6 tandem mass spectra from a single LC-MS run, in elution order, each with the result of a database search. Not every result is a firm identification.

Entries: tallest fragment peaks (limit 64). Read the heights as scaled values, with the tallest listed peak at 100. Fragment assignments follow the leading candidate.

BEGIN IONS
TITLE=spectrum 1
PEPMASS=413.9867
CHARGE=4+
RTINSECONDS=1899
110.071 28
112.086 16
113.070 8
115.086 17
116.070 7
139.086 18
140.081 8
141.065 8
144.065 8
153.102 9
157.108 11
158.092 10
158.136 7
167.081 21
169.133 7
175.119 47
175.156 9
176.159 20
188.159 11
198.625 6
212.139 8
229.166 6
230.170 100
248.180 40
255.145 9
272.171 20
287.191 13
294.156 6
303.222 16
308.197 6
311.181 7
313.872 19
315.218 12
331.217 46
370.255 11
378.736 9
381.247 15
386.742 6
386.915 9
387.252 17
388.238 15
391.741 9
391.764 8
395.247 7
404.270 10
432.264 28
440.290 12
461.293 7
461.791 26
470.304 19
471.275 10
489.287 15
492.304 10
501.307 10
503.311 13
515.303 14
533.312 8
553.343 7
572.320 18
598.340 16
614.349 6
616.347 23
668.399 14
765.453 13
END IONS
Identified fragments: 175.119 (y1 +R); 272.171 (y2 +P); 315.218 (y3(2+) +K[+229.1629]); 470.304 (y6(2+) +PGR); 313.872 (y6(3+)); 331.217 (b1 +[+229.1629]-T); 432.264 (b2 +T); 533.312 (b3 +T); 157.108 (y1-18); 158.092 (y1-17); 255.145 (y2-17); 461.791 (y6-17(2+)); 515.303 (b3-18); 616.347 (b4-98); 303.222 (a1); 404.270 (a2); 311.181 (int. PGR); 112.086 (immonium R-17); 230.170 (cleaved tag)
Match: [+229.1629]-TTTT[+79.9663]PGRK[+229.1629]PR
Conf.: 90%
Alternative assignments: [+229.1629]-TTT[+79.9663]TPGRK[+229.1629]PR (confidence 5%)
Chemical formula: C62[13C]8H124N19[15N]2O22P | Matched intensity: 46% | Cleavages seen: 7 of 9 | Taxon: Homo sapiens | Precursor neutral mass: 1651.918 Da

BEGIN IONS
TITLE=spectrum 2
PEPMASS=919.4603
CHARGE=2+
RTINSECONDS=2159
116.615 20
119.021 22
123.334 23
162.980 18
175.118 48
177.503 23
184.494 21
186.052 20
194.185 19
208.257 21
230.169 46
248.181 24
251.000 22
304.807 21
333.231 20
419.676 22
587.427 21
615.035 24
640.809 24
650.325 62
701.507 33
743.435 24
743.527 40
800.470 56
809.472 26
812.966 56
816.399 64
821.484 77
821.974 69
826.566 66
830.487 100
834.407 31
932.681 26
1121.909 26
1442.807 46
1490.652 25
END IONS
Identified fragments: 175.118 (y1 +R); 650.325 (y5); 587.427 (b1 +[+229.1629]-K[+229.1629]); 743.527 (b2 +R); 816.399 (y7-98); 826.566 (b3-98); 230.169 (cleaved tag)
Match: [+229.1629]-K[+229.1629]RT[+79.9663]PS[+79.9663]PSYQR
Conf.: 98%
Chemical formula: C68[13C]8H128N20[15N]2O26P2 | Matched intensity: 27% | Cleavages seen: 4 of 9 | Taxon: Homo sapiens | Precursor neutral mass: 1836.906 Da

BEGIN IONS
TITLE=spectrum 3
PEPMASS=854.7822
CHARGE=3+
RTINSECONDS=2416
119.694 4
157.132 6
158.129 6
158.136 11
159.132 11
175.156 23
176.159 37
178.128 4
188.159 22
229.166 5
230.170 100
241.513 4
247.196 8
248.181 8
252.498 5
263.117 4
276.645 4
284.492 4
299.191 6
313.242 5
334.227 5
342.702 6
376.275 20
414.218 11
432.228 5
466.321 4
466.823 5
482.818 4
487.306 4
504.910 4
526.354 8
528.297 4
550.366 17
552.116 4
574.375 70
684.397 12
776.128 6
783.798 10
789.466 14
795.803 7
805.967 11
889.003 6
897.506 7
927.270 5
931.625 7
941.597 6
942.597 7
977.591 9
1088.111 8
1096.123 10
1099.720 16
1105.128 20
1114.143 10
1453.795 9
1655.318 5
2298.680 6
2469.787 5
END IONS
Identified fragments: 376.275 (y1 +K[+229.1629]); 574.375 (y3 +PT); 931.625 (y4 +K[+229.1629]); 466.321 (y4(2+)); 1099.720 (y6 +PA); 550.366 (y6(2+)); 432.228 (b2 +[+229.1629]-SD); 414.218 (b2-18); 526.354 (int. PAK[+229.1629]); 230.170 (cleaved tag)
Match: [+229.1629]-SDRRSVAS[+79.9663]S[+79.9663]QPAK[+229.1629]PTK[+229.1629]
Conf.: 25%
Alternative assignments: [+229.1629]-SDRRS[+79.9663]VAS[+79.9663]SQPAK[+229.1629]PTK[+229.1629] (confidence 20%); [+229.1629]-SDRRS[+79.9663]VASS[+79.9663]QPAK[+229.1629]PTK[+229.1629] (confidence 15%); [+229.1629]-S[+79.9663]DRRS[+79.9663]VASSQPAK[+229.1629]PTK[+229.1629] (confidence 10%); anything else (confidence 30%)
Precursor neutral mass: 2561.325 Da

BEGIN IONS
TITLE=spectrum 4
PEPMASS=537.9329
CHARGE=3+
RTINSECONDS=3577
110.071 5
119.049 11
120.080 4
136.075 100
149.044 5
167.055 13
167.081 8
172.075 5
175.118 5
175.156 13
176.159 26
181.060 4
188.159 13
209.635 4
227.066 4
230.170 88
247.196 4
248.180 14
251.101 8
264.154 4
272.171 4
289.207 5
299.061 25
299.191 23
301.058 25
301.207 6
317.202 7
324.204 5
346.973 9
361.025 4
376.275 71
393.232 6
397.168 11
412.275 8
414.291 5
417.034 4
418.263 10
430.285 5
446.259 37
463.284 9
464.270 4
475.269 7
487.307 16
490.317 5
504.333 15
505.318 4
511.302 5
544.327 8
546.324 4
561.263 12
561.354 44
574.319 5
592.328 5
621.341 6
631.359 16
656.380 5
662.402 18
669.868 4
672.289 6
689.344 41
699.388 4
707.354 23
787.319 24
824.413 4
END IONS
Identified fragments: 376.275 (y1 +K[+229.1629]); 504.333 (y2 +Q); 561.354 (y3 +G); 662.402 (y4 +T); 397.168 (b1 +[+229.1629]-S[+79.9663]); 672.289 (b3 +FQ); 787.319 (b4 +D); 487.307 (y2-17); 544.327 (y3-17); 446.259 (b2-98); 574.319 (b3-98); 689.344 (b4-98); 120.080 (immonium F); 136.075 (immonium Y); 230.170 (cleaved tag)
Match: [+229.1629]-S[+79.9663]FQDYTGQK[+229.1629]
Conf.: 95%
Chemical formula: C63[13C]8H109N14[15N]2O24P | Matched intensity: 54% | Cleavages seen: 7 of 8 | Taxon: Homo sapiens | Precursor neutral mass: 1610.777 Da

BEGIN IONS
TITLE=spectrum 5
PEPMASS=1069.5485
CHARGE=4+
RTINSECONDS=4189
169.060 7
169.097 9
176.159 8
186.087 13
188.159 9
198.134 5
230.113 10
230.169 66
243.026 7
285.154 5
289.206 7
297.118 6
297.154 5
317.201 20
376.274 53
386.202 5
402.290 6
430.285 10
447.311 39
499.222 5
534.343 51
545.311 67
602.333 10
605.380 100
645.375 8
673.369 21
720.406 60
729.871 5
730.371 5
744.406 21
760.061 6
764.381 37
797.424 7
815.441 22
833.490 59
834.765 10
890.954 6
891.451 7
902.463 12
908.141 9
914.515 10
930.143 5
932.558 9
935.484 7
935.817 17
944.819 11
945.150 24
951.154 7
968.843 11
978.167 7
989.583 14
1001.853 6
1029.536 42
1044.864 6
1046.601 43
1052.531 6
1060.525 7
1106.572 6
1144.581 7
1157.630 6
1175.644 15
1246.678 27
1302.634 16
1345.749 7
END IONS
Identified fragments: 376.274 (y1 +K[+229.1629]); 447.311 (y2 +A); 534.343 (y3 +S); 605.380 (y4 +A); 720.406 (y5 +D); 833.490 (y6 +L); 932.558 (y7 +V); 989.583 (y8 +G); 1046.601 (y9 +G); 1175.644 (y10 +E); 1246.678 (y11 +A); 1345.749 (y12 +V); 317.201 (b1 +[+229.1629]-S); 430.285 (b2 +L); 545.311 (b3 +D); 602.333 (b4 +G); 673.369 (b5 +A); 744.406 (b6 +A); 815.441 (b7 +A); 914.515 (b8 +V); 1029.536 (b9 +D); 1302.634 (b12 +SAD); 729.871 (b13(2+) +R); 1157.630 (y10-18); 764.381 (b14-98(2+)); 890.954 (b16-98(2+)); 289.206 (a1); 402.290 (a2); 645.375 (a5); 169.097 (int. AP); 186.087 (int. QG); 230.113 (int. TQ); 285.154 (int. GQV); 230.169 (cleaved tag); 730.371 (b13(2+) isotope); 891.451 (b16-98(2+) isotope)
Match: [+229.1629]-SLDGAAAVDSADRS[+79.9663]PRPTSAPAITQGQVAEGGVLDASAK[+229.1629]
Conf.: 95%
Chemical formula: C171[13C]8H299N50[15N]2O66P | Matched intensity: 80% | Cleavages seen: 23 of 38 | Taxon: Homo sapiens | Precursor neutral mass: 4274.165 Da

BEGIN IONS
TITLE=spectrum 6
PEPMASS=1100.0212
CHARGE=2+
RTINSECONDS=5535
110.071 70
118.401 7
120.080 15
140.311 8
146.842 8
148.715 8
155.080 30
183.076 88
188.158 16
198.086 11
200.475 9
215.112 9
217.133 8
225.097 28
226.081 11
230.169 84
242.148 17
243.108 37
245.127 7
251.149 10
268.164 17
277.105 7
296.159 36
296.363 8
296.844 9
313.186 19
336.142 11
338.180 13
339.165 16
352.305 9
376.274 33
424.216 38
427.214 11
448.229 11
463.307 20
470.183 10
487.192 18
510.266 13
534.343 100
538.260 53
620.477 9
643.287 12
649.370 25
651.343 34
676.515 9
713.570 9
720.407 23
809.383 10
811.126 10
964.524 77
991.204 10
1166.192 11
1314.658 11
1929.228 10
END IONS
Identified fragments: 376.274 (y1 +K[+229.1629]); 463.307 (y2 +S); 534.343 (y3 +A); 649.370 (y4 +D); 720.407 (y5 +A); 964.524 (y7 +PF); 183.076 (b2-98); 296.159 (b3-98); 424.216 (b4-98); 538.260 (b5-98); 651.343 (b6-98); 215.112 (int. QN-28); 217.133 (int. PF-28); 225.097 (int. HS); 242.148 (int. IQ); 243.108 (int. QN); 245.127 (int. PF); 251.149 (int. LH); 313.186 (int. AIQ); 338.180 (int. LHS); 487.192 (int. HSFD); 110.071 (immonium H); 120.080 (immonium F); 230.169 (cleaved tag)
Match: [+42.0106]-S[+79.9663]AIQNLHSFDPFADASK[+229.1629]
Conf.: 99%
Chemical formula: C92[13C]4H145N23[15N]O33P | Matched intensity: 72% | Cleavages seen: 6 of 16 | Taxon: Homo sapiens | Precursor neutral mass: 2198.028 Da

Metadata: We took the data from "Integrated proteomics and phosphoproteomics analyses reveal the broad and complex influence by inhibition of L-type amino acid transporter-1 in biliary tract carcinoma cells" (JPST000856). In terms of species, the sample is from Homo sapiens. Enzyme: trypsin. Mass spectrometer used: Q Exactive.